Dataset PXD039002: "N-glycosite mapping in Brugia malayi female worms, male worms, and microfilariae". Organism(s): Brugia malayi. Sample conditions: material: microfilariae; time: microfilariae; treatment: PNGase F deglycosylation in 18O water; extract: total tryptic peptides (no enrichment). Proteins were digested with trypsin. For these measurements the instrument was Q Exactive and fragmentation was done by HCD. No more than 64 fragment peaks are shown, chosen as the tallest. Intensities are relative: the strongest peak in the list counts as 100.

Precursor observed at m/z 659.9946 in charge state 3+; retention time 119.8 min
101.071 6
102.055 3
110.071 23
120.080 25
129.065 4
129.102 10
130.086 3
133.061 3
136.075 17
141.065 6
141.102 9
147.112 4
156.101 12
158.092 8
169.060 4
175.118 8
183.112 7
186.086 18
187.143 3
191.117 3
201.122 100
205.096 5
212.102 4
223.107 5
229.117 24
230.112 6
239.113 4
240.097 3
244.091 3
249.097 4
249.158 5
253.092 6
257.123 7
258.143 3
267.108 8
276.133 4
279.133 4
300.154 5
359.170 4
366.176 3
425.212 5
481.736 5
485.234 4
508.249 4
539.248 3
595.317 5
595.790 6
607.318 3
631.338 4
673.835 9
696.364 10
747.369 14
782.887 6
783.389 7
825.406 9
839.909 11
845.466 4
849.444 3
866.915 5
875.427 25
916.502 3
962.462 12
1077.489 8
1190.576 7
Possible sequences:
1. DIANAFGVLDHETGISYR	99%
Mass error: +1.4 ppm | Explained intensity: 77% | Cleavages seen: 13 of 17 | Measured neutral mass: 1976.962 Da | Stretches of unproven order: D1-I2, G7-V8, G14-I15, S16-Y17
Fragment ions: 102.055: Imm-E, 110.071: Imm-H, 120.080: Imm-F, 136.075: Imm-Y, 158.092: y1-NH3, 175.118: y1, 186.086: int AN, 201.122: a2, 205.096: int FG, 229.117: b2, 239.113: int HE-CO, 249.097: int HE-H2O, 253.092: int DH, 257.123: int ANA, 258.143: int GIS, 267.108: int HE, 276.133: int AFG, 300.154: b3, 366.176: int LDH, 425.212: y3, 481.736: y8²⁺, 485.234: b5, 539.248: y9²⁺, 595.317: y5, 595.790: y10²⁺, 673.835: y12²⁺, 696.364: y6, 747.369: y13²⁺, 782.887: y14²⁺, 783.389: y14²⁺ M+1, 825.406: y7, 839.909: y15²⁺, 866.915: y16-NH3²⁺, 875.427: y16²⁺, 962.462: y8, 1077.489: y9, 1190.576: y10
Likely also present: LQHEVIELTATIDQLQK (3+, m/z 660.36): 147.112: y1, 508.249: b4, 607.318: b5, 631.338: y5, 845.466: y7, 849.444: b7, 916.502: y8